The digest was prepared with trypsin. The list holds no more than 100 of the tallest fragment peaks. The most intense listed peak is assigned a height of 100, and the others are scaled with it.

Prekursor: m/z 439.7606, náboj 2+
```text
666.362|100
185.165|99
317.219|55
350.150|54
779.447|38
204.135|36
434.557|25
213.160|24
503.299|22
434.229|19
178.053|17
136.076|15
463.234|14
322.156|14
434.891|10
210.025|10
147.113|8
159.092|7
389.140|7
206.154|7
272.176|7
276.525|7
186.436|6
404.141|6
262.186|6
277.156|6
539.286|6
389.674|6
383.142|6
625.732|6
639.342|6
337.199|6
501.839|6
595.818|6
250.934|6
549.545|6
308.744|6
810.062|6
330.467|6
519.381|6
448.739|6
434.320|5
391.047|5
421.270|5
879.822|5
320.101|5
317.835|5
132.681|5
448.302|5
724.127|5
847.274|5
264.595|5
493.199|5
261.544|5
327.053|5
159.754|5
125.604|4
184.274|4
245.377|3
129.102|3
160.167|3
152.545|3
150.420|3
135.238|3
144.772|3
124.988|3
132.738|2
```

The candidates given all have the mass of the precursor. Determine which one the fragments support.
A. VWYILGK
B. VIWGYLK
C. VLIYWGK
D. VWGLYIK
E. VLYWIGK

Chosen: E (VLYWIGK). The matched b and y ions number 4 for A, 4 for B, 5 for C, 2 for D and 7 for E.

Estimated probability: 0.99
Fragment annotation:
  666.362 y5
  185.165 a2
  317.219 y3
  350.150 int. YW
  779.447 y6
  204.135 y2
  213.160 b2
  503.299 y4
  136.076 immonium Y
  463.234 int. LYW
  322.156 int. YW-CO
  147.113 y1
  159.092 immonium W
  277.156 int. LY
  129.102 y1-H2O